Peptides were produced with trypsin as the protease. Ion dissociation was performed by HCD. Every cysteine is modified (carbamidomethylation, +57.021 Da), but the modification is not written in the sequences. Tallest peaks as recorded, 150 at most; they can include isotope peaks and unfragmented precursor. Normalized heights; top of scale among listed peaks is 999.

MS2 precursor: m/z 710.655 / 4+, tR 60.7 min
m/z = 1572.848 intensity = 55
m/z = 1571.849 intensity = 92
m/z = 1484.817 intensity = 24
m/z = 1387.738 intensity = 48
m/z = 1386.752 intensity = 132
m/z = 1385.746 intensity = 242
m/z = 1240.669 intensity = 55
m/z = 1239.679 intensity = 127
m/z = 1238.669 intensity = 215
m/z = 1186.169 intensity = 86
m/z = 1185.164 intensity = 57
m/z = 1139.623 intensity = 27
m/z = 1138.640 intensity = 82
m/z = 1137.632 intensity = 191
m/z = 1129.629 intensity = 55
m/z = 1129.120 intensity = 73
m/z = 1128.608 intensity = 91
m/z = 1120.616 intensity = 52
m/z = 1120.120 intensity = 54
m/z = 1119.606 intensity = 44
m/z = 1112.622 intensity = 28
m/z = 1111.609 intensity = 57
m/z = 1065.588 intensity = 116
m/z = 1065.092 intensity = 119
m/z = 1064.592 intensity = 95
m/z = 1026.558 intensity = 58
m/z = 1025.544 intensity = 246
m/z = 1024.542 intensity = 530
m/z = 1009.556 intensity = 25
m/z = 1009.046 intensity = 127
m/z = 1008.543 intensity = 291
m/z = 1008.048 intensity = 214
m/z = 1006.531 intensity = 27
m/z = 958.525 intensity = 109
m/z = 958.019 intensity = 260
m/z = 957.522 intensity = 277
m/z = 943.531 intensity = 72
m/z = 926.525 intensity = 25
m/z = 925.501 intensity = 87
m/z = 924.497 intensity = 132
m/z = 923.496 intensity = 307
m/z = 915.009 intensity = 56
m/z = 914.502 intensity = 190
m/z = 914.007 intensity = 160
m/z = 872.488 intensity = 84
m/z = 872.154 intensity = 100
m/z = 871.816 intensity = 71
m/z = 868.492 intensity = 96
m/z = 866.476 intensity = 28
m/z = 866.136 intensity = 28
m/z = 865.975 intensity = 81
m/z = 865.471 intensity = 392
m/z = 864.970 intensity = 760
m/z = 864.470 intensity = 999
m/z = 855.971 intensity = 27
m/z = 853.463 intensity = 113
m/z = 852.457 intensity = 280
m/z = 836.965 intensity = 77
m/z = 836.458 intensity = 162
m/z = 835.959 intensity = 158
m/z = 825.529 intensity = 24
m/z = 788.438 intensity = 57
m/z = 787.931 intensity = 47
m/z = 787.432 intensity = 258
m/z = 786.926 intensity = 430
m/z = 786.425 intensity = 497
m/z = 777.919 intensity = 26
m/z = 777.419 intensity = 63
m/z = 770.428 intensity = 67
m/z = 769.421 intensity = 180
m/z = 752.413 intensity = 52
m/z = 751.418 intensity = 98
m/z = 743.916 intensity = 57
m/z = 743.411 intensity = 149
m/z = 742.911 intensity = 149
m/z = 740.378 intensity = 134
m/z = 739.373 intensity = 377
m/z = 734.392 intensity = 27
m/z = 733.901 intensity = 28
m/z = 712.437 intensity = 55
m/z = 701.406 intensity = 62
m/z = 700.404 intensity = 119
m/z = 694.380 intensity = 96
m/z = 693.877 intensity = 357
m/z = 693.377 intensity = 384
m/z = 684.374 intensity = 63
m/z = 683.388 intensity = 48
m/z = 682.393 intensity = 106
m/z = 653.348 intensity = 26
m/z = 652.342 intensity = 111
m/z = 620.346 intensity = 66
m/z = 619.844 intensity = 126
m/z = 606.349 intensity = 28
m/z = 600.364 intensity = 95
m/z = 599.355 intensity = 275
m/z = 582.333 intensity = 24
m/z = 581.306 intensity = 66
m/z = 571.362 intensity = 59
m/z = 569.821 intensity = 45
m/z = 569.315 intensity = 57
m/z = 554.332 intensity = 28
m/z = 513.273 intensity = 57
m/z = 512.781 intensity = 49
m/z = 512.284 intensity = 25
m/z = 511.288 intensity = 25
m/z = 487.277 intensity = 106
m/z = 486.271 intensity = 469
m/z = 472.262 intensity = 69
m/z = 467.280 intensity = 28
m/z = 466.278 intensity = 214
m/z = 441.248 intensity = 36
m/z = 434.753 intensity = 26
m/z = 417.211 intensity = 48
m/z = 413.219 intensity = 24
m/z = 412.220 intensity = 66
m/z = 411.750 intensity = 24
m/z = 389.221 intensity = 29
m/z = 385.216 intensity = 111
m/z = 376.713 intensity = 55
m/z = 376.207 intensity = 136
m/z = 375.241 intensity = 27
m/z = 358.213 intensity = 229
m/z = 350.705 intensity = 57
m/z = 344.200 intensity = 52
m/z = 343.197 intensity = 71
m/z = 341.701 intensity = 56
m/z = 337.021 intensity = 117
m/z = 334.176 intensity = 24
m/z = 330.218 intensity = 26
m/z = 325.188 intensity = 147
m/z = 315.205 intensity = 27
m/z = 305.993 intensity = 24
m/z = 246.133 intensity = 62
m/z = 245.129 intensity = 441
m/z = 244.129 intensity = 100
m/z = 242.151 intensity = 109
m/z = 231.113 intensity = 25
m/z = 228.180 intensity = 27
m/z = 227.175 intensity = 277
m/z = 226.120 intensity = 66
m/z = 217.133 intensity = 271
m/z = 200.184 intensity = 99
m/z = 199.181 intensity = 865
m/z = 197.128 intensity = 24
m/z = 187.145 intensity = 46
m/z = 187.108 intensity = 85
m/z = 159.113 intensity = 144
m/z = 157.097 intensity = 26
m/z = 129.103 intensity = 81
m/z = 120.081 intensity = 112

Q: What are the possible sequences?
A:
#1 LIPFIQLTSVGVSVFTLTALSADRYK (99%)

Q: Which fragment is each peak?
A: 466.278 y3, 581.306 y4, 652.342 y5, 739.373 y6, 852.457 y7, 923.496 y8, 1024.542 y9, 512.781 y9 2+, 1137.632 y10, 569.315 y10 2+, 1238.669 y11, 619.844 y11 2+, 1385.746 y12, 693.377 y12 2+, 1484.817 y13, 742.911 y13 2+, 1571.849 y14, 786.425 y14 2+, 835.959 y15 2+, 864.470 y16 2+, 914.007 y17 2+, 957.522 y18 2+, 1008.048 y19 2+, 1064.592 y20 2+, 1128.608 y21 2+, 1185.164 y22 2+, 871.816 y24 3+, 227.175 b2, 712.437 b6, 825.529 b7, 129.103 y1-H2O, 1006.531 y9-H2O, 1119.606 y10-H2O, 684.374 y12-H2O 2+, 733.901 y13-H2O 2+, 734.392 y13-NH3 2+, 777.419 y14-H2O 2+, 855.971 y16-NH3 2+, 199.181 a2, 157.097 internal-VG, 159.113 internal-SV-CO, 187.108 internal-SV, 217.133 internal-PF-CO, 226.120 internal-SVG-H2O, 242.151 internal-IQ, 244.129 internal-SVG, 245.129 internal-PF, 325.188 internal-QLT-H2O, 334.176 internal-SVF, 343.197 internal-QLT, 358.213 internal-IPF, 389.221 internal-FIQ, 486.271 internal-PFIQ, 599.355 internal-PFIQL, 700.404 internal-PFIQLT, 120.081 F immonium, 200.184 a2 13C, 228.180 b2 13C, 246.133 internal-PF 13C, 467.280 y3 13C, 487.277 internal-PFIQ 13C, 569.821 y10 2+ 13C, 600.364 internal-PFIQL 13C, 620.346 y11 2+ 13C, 653.348 y5 13C, 693.877 y12 2+ 13C, 694.380 y12 2+ 13C2, 701.406 internal-PFIQLT 13C, 740.378 y6 13C, 743.411 y13 2+ 13C, 743.916 y13 2+ 13C2, 777.919 y14-H2O 2+ 13C, 786.926 y14 2+ 13C, 787.432 y14 2+ 13C2, 787.931 y14 2+ 13C3, 836.458 y15 2+ 13C, 836.965 y15 2+ 13C2, 853.463 y7 13C, 864.970 y16 2+ 13C, 865.471 y16 2+ 13C2, 865.975 y16 2+ 13C3, 872.154 y24 3+ 13C, 872.488 y24 3+ 13C2, 914.502 y17 2+ 13C, 915.009 y17 2+ 13C2, 924.497 y8 13C, 925.501 y8 13C2, 958.019 y18 2+ 13C, 958.525 y18 2+ 13C2, 1008.543 y19 2+ 13C, 1009.046 y19 2+ 13C2, 1025.544 y9 13C, 1065.092 y20 2+ 13C, 1065.588 y20 2+ 13C2, 1120.616 y10-H2O 13C, 1138.640 y10 13C, 1239.679 y11 13C, 1386.752 y12 13C, 1572.848 y14 13C

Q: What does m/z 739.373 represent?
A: For m/z 739.373, the assignment is y6: the last 6 residues (SADRYK), charge 1+.

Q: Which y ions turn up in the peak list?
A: y3, y4, y5, y6, y7, y8, y9, y10, y11, y12, y13, y14, y15, y16, y17, y18, y19, y20, y21, y22 and y24.

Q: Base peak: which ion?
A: m/z 864.470: y16 2+, the last 16 residues (GVSVFTLTALSADRYK), charge 2+.